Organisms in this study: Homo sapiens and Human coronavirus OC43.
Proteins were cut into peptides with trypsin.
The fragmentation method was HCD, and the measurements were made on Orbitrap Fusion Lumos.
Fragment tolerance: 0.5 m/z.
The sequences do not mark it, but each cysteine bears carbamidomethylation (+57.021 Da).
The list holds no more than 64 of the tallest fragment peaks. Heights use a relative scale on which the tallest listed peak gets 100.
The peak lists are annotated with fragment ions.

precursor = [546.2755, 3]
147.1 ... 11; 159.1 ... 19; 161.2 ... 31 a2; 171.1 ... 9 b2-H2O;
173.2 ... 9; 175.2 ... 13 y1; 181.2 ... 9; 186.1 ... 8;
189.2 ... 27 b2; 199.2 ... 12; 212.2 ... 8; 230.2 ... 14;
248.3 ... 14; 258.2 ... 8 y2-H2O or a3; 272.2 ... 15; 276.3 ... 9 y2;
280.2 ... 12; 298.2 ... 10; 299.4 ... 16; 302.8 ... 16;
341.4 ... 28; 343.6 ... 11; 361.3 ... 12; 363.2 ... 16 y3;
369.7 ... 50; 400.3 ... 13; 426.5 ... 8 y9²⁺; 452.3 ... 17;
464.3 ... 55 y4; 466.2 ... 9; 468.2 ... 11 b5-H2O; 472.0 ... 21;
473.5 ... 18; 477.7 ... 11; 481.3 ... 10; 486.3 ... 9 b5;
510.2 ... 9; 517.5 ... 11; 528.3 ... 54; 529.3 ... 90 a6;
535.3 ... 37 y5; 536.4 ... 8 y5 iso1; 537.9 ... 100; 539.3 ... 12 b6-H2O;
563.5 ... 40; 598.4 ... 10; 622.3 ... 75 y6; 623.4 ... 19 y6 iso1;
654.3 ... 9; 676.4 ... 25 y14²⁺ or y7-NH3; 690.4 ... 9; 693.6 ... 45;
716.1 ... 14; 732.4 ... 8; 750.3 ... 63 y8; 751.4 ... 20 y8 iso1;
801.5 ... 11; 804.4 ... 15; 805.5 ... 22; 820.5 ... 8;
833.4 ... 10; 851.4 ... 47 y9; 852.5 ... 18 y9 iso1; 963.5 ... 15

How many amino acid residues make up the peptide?
It contains 17 residues.

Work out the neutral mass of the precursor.
It comes to 1635.805 Da, via (m/z − 1.00728) × 3.

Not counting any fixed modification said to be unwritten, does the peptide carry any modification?
None to report.

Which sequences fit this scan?
#1 TSPTVATQTGASATSTR: 0.99

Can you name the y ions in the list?
y1, y2, y3, y4, y5, y6, y8 and y9.

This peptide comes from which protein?
Protein FAM117B (FAM117B, Q6P1L5, Homo sapiens), residues 105 to 121.

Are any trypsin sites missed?
Zero.